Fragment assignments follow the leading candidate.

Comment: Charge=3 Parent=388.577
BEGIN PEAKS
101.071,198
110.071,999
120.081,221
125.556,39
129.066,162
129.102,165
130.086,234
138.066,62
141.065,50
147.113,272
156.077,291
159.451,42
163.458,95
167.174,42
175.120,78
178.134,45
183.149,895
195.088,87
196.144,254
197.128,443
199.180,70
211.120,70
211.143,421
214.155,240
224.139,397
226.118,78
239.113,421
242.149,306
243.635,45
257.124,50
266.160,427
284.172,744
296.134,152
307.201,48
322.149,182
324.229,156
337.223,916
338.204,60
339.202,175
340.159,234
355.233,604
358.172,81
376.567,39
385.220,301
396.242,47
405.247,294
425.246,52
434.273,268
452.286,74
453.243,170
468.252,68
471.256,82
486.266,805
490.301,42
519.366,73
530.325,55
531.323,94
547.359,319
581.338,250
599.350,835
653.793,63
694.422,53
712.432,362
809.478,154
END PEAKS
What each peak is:
m/z 110.071: imm(H)
m/z 337.223: b3-18
m/z 183.149: internal LP-28
m/z 599.350: y5
m/z 486.266: y4
m/z 284.172: y2
m/z 355.233: b3
m/z 266.160: y2-18
m/z 239.113: internal TH
m/z 211.143: internal LP
m/z 224.139: b2-18
m/z 712.432: y6
m/z 547.359: b5-18
m/z 242.149: b2
m/z 385.220: y3
m/z 405.247: y7^2+
m/z 147.113: y1
m/z 434.273: b4-18
m/z 581.338: y5-18
m/z 214.155: a2
m/z 130.086: y1-17
m/z 340.159: internal TTH
m/z 101.071: a1
m/z 322.149: internal TTH-18
m/z 453.243: internal LTTH
m/z 129.102: y1-18
m/z 324.229: internal LLP
m/z 809.478: y7
m/z 452.286: b4
m/z 211.120: internal TH-28
m/z 468.252: y4-18
m/z 338.204: b3-17
m/z 694.422: y6-18
m/z 396.242: y7-18^2+
m/z 243.635: y4^2+
Plausible peptides:
#1 QLLPLLTTHK (99%)
Modified residues: none; Elemental formula: C54H94N14O14; Theoretical neutral mass: 1162.7074 Da; Matched intensity: 80%; Backbone bonds with an ion: 8 of 9; Protein: Tartrate-resistant acid phosphatase type 5 (ACP5, P09889); Location: 231-240; Organism: Sus scrofa; Order not fixed by the main ion series: Q1-L2

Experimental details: The material is from Sus scrofa domesticus. Protease: trypsin. Instrument: Q Exactive.